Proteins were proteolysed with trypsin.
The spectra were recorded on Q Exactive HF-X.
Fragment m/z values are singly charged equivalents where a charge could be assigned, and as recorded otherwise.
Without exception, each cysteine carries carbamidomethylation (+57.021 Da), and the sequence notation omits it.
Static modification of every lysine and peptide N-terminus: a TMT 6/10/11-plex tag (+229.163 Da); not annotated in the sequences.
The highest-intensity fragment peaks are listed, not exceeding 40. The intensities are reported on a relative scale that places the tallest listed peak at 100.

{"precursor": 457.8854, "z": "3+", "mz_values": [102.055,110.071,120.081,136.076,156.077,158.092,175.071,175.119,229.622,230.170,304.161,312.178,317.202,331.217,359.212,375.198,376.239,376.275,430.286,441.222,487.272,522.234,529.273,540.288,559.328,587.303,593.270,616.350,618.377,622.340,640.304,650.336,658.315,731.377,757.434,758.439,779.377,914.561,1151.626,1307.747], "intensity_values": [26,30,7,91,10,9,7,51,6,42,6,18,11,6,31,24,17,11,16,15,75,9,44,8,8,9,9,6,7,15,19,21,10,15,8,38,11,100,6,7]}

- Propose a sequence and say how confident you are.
  EQYEAM(ox)AER
Match probability: 0.99
Other contenders: none in contention

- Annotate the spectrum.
  102.055 immonium E; 136.076 immonium Y; 158.092 y(1)-NH3; 175.119 y(1); 230.170 cleaved tag; 304.161 y(2); 331.217 a(1); 359.212 b(1); 375.198 y(3); 487.272 b(2); 522.234 y(4); 529.273 y(5)-CH4SO; 593.270 y(5); 622.340 a(3); 650.336 b(3); 658.315 y(6)-CH4SO; 779.377 b(4)

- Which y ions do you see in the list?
  y1, y2, y3, y4 and y5.

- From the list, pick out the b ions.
  b1, b2, b3 and b4.

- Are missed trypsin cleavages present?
  There are none.

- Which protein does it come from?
  Keratin, type I cytoskeletal 13 (KRT13, P13646), residues 279 to 287.